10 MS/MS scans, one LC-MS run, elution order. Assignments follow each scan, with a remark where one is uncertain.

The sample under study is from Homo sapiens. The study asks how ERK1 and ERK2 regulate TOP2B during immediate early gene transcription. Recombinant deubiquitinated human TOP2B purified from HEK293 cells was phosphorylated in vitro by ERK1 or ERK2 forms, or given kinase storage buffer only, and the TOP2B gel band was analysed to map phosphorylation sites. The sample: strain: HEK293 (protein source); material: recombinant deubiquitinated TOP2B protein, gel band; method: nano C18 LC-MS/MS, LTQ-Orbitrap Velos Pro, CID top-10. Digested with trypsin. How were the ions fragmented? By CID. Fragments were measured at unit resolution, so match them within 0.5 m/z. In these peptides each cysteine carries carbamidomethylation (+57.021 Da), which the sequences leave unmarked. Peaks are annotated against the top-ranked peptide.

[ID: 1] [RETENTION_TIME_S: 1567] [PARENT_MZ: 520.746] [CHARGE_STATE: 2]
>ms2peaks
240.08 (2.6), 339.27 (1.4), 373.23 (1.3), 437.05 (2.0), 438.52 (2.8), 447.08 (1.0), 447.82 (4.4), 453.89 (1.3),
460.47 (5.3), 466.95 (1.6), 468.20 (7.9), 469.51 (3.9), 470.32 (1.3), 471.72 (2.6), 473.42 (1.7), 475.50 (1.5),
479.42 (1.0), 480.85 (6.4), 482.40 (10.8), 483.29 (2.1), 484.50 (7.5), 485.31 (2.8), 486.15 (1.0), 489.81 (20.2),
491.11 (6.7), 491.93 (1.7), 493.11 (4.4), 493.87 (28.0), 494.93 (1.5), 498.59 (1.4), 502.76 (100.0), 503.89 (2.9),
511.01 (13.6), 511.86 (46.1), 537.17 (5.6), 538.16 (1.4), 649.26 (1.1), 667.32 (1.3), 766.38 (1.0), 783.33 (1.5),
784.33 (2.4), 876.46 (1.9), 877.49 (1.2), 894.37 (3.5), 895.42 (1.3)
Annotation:
- 502.76: y4
- 484.50: y4-H2O
- 240.08: b2-H2O
- 511.86: parent-H2O^2
- 503.89: y4 M+1
First choice: EKVEELIK plus an iron(III) ion in place of three protons (+52.911 Da), site not determined
Conf.: 0.90
Neutral mass: 1039.477 Da

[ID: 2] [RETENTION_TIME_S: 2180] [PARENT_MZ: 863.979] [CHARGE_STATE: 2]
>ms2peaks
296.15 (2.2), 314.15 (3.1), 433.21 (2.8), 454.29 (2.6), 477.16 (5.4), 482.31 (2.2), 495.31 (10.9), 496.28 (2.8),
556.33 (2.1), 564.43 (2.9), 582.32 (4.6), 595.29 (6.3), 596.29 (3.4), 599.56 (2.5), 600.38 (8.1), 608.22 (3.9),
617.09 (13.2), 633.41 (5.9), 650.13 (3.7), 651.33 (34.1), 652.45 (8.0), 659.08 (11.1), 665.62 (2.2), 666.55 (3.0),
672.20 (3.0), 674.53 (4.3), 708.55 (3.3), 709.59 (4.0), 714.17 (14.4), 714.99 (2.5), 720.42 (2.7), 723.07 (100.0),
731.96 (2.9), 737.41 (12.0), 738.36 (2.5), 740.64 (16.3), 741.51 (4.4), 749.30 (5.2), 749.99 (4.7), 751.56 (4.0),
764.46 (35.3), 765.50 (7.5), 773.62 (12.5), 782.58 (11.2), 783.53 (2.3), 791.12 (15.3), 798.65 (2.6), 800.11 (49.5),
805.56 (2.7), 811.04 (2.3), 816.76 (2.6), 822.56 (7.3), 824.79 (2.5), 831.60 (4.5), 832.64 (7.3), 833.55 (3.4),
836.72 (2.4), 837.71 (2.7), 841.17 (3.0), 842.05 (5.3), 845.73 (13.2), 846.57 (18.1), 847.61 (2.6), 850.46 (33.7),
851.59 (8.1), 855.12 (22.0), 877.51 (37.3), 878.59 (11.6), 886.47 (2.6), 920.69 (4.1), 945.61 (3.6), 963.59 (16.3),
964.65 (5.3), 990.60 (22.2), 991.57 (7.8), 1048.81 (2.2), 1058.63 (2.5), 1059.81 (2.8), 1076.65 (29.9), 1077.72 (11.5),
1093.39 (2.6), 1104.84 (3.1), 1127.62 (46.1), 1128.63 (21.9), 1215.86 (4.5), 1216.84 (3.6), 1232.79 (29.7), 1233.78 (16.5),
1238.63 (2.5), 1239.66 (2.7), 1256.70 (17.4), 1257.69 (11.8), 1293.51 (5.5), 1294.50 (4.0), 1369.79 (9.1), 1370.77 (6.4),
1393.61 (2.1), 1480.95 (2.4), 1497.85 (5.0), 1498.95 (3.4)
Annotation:
- 495.31: y4
- 651.33: y5
- 764.46: y6
- 877.51: y7
- 990.60: y8
- 1127.62: y9
- 1256.70: y10
- 1369.79: y11
- 1497.85: y12
- 800.11: y13^2
- 600.38: b5
- 737.41: b6
- 850.46: b7
- 963.59: b8
- 1076.65: b9
- 1232.79: b10
- 617.09: b10^2
- 723.07: b12^2
- 773.62: b13^2
- 633.41: y5-H2O
- 1238.63: y10-H2O
- 1239.66: y10-NH3
- 740.64: y12-H2O^2
- 791.12: y13-H2O^2
- 454.29: b4-NH3
- 582.32: b5-H2O
- 720.42: b6-NH3
- 945.61: b8-H2O
- 1058.63: b9-H2O
- 855.12: parent-H2O^2
- 496.28: y4 M+1
- 652.45: y5 M+1
- 738.36: b6 M+1
- 765.50: y6 M+1
- 851.59: b7 M+1
- 878.59: y7 M+1
- 964.65: b8 M+1
- 991.57: y8 M+1
- 1077.72: b9 M+1
- 1128.63: y9 M+1
- 1233.78: b10 M+1
- 1257.69: y10 M+1
- 1370.77: y11 M+1
- 1498.95: y12 M+1
First choice: KTQLEHILLRPDTY
Conf.: 0.99
Share of listed intensity explained: 75%
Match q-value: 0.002
Neutral mass: 1725.943 Da

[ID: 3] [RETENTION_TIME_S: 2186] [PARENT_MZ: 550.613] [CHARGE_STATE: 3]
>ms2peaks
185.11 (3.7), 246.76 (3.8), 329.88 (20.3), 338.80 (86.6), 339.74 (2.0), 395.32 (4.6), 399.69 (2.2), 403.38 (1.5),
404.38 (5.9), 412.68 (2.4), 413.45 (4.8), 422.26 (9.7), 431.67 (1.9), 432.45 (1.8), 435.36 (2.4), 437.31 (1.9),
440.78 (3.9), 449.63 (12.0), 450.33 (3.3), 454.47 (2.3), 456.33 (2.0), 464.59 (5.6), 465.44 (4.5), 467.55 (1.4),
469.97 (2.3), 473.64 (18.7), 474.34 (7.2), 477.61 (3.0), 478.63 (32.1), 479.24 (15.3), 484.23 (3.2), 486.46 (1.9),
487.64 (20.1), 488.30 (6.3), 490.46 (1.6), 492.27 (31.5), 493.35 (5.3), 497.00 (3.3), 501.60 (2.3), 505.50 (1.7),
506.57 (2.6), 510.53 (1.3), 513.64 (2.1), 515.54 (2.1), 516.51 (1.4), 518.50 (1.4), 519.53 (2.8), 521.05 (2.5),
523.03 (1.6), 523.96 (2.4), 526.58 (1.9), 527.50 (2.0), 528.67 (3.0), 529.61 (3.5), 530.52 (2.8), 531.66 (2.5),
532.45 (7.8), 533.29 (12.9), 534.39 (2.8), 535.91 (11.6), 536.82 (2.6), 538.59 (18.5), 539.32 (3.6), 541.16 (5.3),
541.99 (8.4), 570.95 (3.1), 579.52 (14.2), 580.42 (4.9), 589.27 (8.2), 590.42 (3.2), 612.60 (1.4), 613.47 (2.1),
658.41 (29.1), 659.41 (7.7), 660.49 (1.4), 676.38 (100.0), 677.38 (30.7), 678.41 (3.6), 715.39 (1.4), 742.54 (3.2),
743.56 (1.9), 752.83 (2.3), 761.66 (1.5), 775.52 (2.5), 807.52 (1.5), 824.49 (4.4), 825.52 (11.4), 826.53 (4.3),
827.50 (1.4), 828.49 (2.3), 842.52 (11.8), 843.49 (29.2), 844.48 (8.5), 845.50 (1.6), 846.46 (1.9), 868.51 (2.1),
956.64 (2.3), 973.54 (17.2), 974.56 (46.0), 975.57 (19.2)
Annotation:
- 492.27: y4
- 676.38: y6
- 338.80: y6^2
- 404.38: y7^2
- 613.47: b5
- 742.54: b6
- 843.49: b7
- 422.26: b7^2
- 974.56: b8
- 487.64: b8^2
- 658.41: y6-H2O
- 825.52: b7-H2O
- 579.52: y5 or b10^2
- 493.35: y4 M+1
- 677.38: y6 M+1
- 743.56: b6 M+1
- 826.53: b7-H2O M+1
- 844.48: b7 M+1
- 975.57: b8 M+1
First choice: KLQ(deam)LEETMPSPYGR
Conf.: 0.90
Share of listed intensity explained: 54%
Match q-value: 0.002
Neutral mass: 1648.817 Da

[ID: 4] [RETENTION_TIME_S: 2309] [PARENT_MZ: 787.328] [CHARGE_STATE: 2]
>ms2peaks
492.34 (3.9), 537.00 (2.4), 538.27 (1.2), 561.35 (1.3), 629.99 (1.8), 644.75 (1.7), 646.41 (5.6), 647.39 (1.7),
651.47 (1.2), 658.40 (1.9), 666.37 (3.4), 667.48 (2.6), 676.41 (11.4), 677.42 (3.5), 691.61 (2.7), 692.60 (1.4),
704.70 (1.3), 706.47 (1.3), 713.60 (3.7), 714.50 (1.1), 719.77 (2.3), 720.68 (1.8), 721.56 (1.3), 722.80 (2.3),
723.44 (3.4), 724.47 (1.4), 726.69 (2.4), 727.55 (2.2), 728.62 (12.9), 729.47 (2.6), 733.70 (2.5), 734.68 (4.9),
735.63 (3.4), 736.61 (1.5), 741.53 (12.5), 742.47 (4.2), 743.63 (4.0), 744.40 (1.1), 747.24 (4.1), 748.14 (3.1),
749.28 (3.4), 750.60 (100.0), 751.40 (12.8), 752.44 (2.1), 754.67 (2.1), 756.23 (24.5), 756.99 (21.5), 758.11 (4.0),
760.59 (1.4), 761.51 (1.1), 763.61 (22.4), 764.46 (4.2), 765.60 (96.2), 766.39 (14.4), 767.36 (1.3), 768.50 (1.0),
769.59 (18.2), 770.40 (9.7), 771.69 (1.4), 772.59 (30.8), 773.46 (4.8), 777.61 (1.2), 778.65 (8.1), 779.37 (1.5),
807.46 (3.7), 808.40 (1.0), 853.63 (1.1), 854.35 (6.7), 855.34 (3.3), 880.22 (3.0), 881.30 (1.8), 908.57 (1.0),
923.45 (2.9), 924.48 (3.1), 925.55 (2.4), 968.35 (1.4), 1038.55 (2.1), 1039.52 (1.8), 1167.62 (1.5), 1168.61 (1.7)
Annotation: none
First choice: unassigned
Neutral mass: 1572.641 Da

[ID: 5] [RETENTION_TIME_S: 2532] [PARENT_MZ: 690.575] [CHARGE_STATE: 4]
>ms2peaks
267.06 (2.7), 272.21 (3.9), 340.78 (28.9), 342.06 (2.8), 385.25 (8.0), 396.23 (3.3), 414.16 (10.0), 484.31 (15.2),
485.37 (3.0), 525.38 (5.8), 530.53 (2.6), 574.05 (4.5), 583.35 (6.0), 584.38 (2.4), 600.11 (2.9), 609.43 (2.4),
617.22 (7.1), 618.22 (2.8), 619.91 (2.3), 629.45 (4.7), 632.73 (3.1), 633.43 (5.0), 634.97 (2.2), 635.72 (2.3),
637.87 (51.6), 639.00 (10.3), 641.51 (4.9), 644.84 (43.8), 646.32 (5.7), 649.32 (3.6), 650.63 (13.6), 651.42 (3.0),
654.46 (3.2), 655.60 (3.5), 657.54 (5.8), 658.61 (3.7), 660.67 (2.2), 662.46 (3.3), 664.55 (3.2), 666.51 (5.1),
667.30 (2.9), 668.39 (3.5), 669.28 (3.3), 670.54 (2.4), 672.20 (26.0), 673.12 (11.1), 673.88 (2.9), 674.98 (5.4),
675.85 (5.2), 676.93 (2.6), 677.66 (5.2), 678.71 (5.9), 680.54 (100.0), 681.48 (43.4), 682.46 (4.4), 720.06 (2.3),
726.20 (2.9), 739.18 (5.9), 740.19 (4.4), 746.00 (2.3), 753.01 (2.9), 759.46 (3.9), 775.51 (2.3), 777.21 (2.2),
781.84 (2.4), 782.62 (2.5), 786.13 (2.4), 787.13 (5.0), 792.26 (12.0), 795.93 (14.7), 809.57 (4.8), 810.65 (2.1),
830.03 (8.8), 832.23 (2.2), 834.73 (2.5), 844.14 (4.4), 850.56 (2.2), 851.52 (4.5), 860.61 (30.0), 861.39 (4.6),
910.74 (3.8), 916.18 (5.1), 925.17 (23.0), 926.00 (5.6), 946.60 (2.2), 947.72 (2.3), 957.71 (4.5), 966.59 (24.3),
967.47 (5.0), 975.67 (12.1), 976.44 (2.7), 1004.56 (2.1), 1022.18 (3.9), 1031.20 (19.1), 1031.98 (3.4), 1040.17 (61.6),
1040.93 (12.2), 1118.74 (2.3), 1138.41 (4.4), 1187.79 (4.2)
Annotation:
- 272.21: y2
- 385.25: y3
- 484.31: y4
- 680.54: y6
- 340.78: y6^2
- 809.57: y7
- 795.93: b14^2
- 860.61: b15^2
- 925.17: b16^2
- 975.67: b17^2
- 1040.17: b18^2
- 966.59: b17-H2O^2
- 681.48: y6 M+1
- 810.65: y7 M+1
First choice: NPWSDDESKSESDLEETEPVVIPR with an M+1 precursor
Conf.: 0.99
Share of listed intensity explained: 43%
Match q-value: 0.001
Neutral mass: 2758.271 Da (M+1 peak)

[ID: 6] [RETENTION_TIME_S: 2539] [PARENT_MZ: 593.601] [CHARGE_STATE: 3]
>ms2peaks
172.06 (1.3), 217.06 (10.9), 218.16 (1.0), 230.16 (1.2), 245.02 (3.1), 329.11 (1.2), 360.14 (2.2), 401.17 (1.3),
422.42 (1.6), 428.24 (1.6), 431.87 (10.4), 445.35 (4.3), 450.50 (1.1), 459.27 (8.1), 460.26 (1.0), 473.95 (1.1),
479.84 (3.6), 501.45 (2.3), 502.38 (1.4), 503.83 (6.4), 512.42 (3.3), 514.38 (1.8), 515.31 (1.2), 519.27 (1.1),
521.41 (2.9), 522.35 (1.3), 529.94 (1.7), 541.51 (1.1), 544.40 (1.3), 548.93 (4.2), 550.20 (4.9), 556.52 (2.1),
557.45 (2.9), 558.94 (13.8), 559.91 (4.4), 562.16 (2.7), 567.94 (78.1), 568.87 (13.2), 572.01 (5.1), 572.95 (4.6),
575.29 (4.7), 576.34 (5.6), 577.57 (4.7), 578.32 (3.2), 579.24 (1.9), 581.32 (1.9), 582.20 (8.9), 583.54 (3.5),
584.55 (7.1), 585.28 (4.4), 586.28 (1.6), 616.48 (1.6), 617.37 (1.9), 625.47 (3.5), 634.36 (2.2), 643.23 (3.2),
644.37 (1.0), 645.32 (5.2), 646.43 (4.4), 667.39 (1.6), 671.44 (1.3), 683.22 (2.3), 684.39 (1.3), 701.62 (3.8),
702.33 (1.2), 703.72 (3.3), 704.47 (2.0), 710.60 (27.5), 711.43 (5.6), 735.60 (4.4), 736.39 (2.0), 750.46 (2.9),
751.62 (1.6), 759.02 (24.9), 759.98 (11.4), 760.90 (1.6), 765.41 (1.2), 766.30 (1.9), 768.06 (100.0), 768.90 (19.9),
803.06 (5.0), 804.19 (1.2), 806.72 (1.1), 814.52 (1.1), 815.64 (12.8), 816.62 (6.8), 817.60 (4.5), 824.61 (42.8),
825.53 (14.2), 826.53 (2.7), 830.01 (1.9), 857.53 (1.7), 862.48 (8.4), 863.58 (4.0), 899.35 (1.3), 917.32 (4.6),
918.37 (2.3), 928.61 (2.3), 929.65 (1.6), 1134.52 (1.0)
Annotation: none
First choice: unidentified
Neutral mass: 1777.781 Da

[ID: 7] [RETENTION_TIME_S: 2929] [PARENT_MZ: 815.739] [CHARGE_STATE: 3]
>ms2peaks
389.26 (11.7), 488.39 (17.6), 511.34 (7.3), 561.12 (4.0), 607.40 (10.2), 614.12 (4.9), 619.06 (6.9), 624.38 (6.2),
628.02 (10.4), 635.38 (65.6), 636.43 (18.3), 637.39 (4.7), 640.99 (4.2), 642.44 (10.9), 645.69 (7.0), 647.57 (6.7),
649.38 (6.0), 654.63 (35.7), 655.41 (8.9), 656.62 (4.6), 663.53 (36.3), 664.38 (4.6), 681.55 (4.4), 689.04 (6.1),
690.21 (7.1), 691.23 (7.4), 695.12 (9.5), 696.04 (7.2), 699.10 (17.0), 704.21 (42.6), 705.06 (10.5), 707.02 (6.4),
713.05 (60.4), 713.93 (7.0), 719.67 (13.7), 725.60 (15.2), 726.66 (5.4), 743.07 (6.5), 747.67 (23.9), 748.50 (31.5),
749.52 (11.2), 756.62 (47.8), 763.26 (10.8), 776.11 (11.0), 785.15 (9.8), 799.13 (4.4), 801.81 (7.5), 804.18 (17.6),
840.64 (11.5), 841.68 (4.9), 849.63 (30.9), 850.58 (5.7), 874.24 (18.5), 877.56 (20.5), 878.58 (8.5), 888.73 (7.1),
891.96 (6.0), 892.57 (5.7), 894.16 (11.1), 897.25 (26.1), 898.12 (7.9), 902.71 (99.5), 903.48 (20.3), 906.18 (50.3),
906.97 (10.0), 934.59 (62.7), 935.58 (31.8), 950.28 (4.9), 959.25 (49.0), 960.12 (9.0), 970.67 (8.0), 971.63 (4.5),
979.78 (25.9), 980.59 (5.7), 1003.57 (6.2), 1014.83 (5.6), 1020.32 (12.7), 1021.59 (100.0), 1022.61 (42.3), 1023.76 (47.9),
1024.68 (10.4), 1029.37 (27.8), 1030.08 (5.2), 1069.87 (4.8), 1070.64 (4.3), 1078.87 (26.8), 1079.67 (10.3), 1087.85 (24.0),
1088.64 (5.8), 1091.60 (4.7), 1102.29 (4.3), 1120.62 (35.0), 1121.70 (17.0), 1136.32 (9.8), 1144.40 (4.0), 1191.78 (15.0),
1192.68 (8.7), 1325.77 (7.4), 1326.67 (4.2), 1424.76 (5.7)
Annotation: none
First choice: unidentified
Neutral mass: 2444.195 Da

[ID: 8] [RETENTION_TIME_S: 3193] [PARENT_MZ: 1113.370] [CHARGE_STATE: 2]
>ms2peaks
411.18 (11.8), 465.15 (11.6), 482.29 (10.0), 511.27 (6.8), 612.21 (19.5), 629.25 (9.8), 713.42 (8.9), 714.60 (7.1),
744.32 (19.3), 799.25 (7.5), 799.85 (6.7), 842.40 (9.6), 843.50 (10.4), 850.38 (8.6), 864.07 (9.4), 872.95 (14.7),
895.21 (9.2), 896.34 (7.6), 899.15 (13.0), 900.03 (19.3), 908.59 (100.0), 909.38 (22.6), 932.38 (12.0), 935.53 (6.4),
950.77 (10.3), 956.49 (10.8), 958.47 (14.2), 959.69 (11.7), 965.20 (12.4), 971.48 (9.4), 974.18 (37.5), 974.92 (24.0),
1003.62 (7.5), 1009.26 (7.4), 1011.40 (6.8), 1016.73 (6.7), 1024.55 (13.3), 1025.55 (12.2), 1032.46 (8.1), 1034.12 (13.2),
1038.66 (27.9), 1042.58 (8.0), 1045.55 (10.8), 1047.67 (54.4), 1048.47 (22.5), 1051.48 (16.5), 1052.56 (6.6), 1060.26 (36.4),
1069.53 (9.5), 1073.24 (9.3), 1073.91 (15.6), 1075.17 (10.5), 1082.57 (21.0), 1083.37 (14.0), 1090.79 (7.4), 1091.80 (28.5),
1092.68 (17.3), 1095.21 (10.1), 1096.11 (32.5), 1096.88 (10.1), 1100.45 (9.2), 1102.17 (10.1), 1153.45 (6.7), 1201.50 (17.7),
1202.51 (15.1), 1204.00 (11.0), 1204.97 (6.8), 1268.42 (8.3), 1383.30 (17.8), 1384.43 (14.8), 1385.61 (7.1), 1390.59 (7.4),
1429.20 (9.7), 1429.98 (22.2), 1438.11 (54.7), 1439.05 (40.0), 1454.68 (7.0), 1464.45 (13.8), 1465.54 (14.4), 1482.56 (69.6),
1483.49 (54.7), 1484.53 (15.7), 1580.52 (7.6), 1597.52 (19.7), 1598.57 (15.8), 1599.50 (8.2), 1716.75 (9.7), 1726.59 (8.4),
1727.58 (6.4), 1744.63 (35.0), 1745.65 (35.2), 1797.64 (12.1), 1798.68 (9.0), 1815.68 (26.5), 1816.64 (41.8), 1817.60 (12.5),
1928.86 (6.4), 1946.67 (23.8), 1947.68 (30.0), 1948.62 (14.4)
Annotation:
- 411.18: y3
- 482.29: y4
- 629.25: y5
- 744.32: y6
- 843.50: y7
- 958.47: y8
- 1202.51: y10
- 511.27: b4
- 713.42: b6
- 842.40: b7
- 1153.45: b9
- 1268.42: b10
- 1383.30: b11
- 1482.56: b12
- 1597.52: b13
- 1744.63: b14
- 1815.68: b15
- 1946.67: b16
- 1464.45: b12-H2O
- 1580.52: b13-NH3
- 1726.59: b14-H2O
- 1797.64: b15-H2O
- 1928.86: b16-H2O
- 1483.49: b12 M+1
- 1598.57: b13 M+1
- 1745.65: b14 M+1
- 1798.68: b15-H2O M+1
- 1947.68: b16 M+1
First choice: YFAESDEEEDDVDFAMFN, carrying an iron(III) ion in place of three protons (+52.911 Da) at an undetermined site
Conf.: 0.90
Neutral mass: 2224.725 Da

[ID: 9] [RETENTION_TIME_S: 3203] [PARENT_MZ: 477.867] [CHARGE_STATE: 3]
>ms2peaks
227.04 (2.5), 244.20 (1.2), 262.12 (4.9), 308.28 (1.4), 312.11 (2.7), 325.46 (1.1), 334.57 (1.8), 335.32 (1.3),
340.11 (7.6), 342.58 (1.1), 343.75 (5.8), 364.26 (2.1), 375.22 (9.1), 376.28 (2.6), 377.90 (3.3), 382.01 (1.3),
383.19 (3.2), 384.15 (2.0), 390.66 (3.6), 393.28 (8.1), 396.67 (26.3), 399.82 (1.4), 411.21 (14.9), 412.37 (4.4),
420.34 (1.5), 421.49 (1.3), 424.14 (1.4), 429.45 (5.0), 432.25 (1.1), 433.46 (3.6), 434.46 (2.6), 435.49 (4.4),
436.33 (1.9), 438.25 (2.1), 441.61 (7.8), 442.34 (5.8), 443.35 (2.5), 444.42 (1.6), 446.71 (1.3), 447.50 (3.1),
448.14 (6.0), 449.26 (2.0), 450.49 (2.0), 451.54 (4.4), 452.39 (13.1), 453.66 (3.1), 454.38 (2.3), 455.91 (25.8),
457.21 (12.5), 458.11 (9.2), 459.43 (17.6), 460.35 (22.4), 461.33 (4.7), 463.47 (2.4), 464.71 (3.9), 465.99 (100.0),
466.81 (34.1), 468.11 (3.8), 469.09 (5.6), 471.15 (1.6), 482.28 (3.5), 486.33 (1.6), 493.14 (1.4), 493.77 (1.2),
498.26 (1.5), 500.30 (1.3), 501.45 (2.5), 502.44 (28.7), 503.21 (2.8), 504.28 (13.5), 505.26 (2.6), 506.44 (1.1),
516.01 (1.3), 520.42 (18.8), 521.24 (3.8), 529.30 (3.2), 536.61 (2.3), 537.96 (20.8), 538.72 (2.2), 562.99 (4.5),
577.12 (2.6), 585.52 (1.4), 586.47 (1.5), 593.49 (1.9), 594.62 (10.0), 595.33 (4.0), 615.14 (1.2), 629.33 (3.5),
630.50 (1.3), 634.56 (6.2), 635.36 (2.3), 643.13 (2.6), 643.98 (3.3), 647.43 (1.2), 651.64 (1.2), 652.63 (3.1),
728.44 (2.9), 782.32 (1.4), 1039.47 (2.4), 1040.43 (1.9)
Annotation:
- 262.12: y2
- 375.22: y3
- 504.28: y4
- 393.28: y6^2
- 502.44: y8^2
- 537.96: y9^2
- 594.62: y10^2
- 227.04: b2-H2O
- 340.11: b3-H2O
- 411.21: b4-H2O
- 482.28: b5-H2O
- 455.91: b8-H2O^2
- 520.42: b9-H2O^2
- 376.28: y3 M+1
- 412.37: b4-H2O M+1
- 505.26: y4 M+1
First choice: EDLAAFVEELDK plus an iron(III) ion in place of three protons (+52.911 Da), site not determined
Conf.: 0.90
Neutral mass: 1430.579 Da

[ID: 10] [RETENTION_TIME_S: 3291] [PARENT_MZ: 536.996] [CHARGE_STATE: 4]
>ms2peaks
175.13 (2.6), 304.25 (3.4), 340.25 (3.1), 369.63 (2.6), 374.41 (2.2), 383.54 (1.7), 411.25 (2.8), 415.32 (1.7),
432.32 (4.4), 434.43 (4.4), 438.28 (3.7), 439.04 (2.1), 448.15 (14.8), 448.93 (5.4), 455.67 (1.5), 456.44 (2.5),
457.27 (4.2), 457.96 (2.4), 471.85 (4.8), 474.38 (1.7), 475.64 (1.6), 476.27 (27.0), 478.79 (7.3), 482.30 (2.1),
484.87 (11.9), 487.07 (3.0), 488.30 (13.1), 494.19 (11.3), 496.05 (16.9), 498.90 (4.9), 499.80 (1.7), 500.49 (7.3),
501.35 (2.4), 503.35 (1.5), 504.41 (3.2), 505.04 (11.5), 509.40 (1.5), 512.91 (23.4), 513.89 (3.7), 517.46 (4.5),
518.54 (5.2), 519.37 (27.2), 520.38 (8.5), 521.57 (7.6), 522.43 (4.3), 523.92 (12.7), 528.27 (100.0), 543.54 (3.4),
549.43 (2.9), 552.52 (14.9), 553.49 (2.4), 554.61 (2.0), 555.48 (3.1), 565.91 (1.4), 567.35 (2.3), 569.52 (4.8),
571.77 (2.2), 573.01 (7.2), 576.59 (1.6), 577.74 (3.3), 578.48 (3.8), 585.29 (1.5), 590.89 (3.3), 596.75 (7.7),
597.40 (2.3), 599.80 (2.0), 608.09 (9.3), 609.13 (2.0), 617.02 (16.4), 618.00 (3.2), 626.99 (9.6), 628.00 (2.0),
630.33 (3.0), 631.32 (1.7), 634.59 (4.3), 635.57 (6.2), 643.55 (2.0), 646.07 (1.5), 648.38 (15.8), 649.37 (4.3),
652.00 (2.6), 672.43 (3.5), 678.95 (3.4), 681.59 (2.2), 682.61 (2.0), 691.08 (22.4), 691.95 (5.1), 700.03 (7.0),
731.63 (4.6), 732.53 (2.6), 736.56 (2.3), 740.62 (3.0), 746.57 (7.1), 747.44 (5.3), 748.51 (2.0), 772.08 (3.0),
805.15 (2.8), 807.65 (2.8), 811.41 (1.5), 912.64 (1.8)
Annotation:
- 304.25: y2
- 432.32: y3
- 519.37: y4
- 648.38: y5
- 496.05: y8^2
- 552.52: y9^2
- 617.02: y10^2
- 746.57: b7
- 608.09: y10-H2O^2
- 512.91: b9-H2O^2
- 626.99: b11-H2O^2
- 691.08: b12-H2O^2
- 520.38: y4 M+1
- 649.37: y5 M+1
First choice: EDLAAFVEELDKVESQER, carrying a calcium ion in place of two protons (+37.947 Da) at an undetermined site
Conf.: 0.90
Neutral mass: 2143.955 Da